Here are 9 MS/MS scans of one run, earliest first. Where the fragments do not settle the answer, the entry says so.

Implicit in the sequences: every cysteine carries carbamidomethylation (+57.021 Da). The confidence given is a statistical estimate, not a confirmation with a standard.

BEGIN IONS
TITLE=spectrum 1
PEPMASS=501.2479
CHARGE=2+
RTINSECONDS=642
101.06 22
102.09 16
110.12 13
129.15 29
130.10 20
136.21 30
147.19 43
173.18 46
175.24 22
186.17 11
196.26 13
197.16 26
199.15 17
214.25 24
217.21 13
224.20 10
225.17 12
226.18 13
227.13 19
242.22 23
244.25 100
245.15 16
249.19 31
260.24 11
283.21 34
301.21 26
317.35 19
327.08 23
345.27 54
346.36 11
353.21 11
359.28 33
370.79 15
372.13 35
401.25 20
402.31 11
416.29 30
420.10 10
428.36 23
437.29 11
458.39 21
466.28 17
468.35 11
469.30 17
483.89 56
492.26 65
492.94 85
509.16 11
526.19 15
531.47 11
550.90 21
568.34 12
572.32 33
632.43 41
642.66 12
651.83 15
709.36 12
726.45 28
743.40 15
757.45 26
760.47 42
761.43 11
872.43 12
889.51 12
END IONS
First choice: EDGQNITPK
Confidence: almost certain
Runners-up: nothing close
What each peak is:
147.19 y1+ +K
244.25 y2+ +P
345.27 y3+ +T
458.39 y4+ +I
572.32 y5+ +N
757.45 y7+ +GQ
872.43 y8+ +D
245.15 b2+ +ED
129.15 y1-H2O+
226.18 y2-H2O+
227.13 b2-H2O+
526.19 b5-H2O+
217.21 a2+
492.26 precursor-H2O++

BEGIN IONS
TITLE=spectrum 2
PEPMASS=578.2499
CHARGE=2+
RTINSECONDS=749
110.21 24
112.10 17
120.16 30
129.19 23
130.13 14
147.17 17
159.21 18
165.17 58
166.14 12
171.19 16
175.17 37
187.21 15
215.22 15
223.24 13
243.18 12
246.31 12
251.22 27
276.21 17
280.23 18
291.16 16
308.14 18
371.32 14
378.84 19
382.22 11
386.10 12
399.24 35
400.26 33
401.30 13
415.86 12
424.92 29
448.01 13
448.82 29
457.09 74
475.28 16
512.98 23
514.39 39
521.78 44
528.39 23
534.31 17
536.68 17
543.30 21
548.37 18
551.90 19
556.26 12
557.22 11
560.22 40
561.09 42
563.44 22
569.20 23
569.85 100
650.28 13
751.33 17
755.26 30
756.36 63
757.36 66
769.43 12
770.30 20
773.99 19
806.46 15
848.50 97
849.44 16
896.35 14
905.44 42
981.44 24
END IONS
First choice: unassigned

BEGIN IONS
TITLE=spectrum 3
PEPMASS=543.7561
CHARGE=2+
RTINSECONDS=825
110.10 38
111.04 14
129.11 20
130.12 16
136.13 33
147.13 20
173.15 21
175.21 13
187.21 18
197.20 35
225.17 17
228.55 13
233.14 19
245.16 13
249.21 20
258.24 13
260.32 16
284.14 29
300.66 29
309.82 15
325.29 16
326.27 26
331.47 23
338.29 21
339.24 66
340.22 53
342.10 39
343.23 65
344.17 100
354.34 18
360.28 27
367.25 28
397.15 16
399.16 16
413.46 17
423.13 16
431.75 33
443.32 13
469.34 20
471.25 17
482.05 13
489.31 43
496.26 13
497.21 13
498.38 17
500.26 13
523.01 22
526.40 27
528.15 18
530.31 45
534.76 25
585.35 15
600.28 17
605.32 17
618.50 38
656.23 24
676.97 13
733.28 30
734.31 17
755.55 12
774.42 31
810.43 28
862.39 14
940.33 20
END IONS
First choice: [Gln->pyro-Glu]-QLEDEEGRK
Confidence: highly likely
Runners-up: nothing close
What each peak is:
147.13 y1+ +K
360.28 y3+ +GR
489.31 y4+ +E
245.16 y4++
618.50 y5+ +E
309.82 y5++
733.28 y6+ +D
367.25 y6++
862.39 y7+ +E
431.75 y7++
225.17 b2+ +[Gln->pyro-Glu]-QL
354.34 b3+ +E
469.34 b4+ +D
940.33 b8+
129.11 y1-H2O+
197.20 a2+
326.27 a3+
534.76 precursor-H2O++
734.31 y6+ 13C

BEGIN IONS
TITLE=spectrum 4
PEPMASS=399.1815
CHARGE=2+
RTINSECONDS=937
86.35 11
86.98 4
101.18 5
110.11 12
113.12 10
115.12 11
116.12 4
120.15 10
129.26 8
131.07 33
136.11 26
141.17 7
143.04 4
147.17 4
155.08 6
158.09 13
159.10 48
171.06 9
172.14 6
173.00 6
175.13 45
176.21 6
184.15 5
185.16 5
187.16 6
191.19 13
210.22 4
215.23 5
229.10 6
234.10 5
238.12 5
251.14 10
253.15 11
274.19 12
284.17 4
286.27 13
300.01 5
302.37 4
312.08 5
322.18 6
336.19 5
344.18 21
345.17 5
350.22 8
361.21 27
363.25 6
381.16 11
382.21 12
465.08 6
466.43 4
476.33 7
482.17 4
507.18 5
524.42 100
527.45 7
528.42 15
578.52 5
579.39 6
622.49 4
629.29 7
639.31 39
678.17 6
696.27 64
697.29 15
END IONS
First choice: no reliable match

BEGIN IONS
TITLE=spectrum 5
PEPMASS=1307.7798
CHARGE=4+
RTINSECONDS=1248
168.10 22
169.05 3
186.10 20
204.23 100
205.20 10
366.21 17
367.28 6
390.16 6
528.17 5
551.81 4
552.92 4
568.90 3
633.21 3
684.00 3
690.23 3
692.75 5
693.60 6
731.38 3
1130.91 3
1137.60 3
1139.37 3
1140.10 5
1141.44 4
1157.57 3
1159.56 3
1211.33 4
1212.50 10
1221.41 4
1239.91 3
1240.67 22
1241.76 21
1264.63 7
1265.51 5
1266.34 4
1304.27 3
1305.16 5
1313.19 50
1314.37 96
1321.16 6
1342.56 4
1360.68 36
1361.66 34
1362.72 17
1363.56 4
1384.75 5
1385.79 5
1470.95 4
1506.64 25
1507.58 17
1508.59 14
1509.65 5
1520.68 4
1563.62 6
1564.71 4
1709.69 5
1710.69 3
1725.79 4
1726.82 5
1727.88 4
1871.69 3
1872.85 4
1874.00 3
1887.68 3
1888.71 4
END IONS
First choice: unknown

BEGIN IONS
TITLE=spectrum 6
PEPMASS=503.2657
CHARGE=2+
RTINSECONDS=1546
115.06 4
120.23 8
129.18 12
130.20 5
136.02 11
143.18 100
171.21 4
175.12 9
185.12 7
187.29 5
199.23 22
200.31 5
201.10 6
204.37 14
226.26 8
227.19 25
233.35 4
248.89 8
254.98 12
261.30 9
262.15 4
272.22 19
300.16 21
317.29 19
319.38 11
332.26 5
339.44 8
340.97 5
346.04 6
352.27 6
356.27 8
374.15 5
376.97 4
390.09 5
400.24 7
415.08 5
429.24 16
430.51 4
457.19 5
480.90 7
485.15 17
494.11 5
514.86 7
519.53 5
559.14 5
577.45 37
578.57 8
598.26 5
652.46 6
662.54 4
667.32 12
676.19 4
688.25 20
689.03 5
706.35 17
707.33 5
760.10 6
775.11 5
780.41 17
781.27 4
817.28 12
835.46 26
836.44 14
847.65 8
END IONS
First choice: EGLEIM[Oxidation]IGK
Confidence: less likely
Runners-up: nothing close
What each peak is:
204.37 y2+ +GK
317.29 y3+ +I
577.45 y5+ +IM[Oxidation]
706.35 y6+ +E
300.16 b3+ +EGL
429.24 b4+ +E
129.18 y1-H2O+
272.22 a3+
578.57 y5+ 13C
707.33 y6+ 13C

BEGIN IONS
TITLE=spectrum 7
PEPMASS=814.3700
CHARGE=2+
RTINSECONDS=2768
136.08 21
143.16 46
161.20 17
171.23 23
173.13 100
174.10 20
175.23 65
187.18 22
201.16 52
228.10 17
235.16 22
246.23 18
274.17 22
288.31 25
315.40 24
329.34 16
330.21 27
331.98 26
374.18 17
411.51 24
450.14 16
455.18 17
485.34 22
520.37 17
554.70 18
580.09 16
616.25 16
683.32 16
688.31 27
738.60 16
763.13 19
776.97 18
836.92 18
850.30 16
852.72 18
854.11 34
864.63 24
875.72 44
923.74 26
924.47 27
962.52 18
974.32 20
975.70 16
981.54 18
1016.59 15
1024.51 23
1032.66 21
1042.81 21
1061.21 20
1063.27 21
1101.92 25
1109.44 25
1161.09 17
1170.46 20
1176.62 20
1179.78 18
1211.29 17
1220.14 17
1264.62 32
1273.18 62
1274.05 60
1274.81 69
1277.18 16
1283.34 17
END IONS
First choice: no peptide assigned

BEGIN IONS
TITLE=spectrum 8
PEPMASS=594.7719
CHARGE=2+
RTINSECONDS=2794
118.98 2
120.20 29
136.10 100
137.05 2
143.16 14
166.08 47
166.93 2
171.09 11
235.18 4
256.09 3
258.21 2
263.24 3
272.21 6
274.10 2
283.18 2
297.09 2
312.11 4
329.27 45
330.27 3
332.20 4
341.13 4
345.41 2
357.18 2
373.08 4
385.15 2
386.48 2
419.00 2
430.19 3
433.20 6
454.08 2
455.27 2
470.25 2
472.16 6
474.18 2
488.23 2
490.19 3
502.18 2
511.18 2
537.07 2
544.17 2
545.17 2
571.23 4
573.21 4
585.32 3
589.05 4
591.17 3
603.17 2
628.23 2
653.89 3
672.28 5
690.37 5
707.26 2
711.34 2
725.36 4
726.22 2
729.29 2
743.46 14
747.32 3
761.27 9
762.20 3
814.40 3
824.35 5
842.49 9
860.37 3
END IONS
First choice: no reliable match

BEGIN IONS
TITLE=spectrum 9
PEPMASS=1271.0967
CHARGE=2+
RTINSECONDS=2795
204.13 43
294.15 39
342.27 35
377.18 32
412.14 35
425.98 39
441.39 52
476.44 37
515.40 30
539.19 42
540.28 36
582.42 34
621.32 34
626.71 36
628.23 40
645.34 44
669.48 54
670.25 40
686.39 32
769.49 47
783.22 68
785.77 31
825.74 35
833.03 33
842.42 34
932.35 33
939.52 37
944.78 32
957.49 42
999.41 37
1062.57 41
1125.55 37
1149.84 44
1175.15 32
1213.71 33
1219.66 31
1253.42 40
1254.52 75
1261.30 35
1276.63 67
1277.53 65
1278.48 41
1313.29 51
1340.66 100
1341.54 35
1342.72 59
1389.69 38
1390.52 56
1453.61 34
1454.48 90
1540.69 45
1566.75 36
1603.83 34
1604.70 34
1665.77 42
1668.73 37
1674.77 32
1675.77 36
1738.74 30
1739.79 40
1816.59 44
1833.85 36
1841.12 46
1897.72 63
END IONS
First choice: VANCSLGTATIISENLNNEVM[Oxidation]M[Oxidation]K
Confidence: almost certain
Runners-up: nothing close
What each peak is:
294.15 y2+ +M[Oxidation]K
441.39 y3+ +M[Oxidation]
669.48 y5+ +EV
783.22 y6+ +N
1253.42 y10+
1340.66 y11+ +S
1453.61 y12+ +I
1566.75 y13+ +I
1738.74 y15+ +AT
645.34 b6+
957.49 b10-H2O+
1341.54 y11+ 13C

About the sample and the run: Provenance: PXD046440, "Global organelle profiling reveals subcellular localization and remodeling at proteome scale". The study's record names Homo sapiens and Human coronavirus OC43. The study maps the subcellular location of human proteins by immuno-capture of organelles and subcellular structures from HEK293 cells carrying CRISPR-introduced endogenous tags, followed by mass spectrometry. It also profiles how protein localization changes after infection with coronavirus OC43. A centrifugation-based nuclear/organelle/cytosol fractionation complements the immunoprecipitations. Sample conditions: strain: HEK293; material: cells. Digestion: trypsin. Precursors were fragmented using HCD; instrument: Orbitrap Fusion Lumos. Fragment tolerance: 0.5 m/z.